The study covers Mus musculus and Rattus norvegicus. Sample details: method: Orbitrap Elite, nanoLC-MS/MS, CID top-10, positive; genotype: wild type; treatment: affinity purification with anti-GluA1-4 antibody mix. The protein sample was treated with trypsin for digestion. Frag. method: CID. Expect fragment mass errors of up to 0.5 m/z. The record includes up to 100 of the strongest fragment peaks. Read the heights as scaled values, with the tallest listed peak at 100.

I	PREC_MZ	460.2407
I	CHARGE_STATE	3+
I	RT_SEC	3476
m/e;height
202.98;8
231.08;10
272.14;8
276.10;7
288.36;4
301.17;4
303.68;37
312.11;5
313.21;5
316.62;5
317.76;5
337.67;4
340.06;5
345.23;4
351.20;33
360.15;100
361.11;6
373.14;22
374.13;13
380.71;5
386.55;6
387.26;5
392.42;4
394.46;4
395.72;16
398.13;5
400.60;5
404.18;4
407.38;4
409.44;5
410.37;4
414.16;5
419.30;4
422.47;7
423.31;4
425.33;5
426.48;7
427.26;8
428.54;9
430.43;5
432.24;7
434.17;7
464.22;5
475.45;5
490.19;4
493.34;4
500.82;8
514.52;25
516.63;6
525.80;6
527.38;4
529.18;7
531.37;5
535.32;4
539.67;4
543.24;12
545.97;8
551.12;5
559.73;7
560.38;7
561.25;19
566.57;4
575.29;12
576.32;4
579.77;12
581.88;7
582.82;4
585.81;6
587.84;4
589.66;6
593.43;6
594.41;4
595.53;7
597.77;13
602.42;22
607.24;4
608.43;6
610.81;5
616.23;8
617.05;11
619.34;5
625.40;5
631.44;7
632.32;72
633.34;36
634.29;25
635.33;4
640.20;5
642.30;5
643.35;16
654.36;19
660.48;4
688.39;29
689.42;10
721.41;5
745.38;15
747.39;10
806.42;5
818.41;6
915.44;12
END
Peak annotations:
y3 +GFK: 351.20
y4 +L: 464.22
y5 +N[Ammonia-loss]: 561.25
y6 +A: 632.32
y7 +I: 745.38
y7++: 373.14
y10++ +HYI: 579.77
b6: 747.39
b7 +A: 818.41
b8 +N[Ammonia-loss]: 915.44
b11++ +LGF: 617.05
b2-H2O: 202.98
b10++ or y5-H2O: 543.24
y6 M+1: 633.34
Leading candidate: GYHYIIAN[Ammonia-loss]LGFK
Certainty: 0.90
Other contenders: nothing close
Modified residues: ammonia loss on N8; Elemental formula: C68H95N15O16; Calculated monoisotopic mass: 1377.7081 Da; Mass error: -5.7 ppm; Matched intensity: 27%; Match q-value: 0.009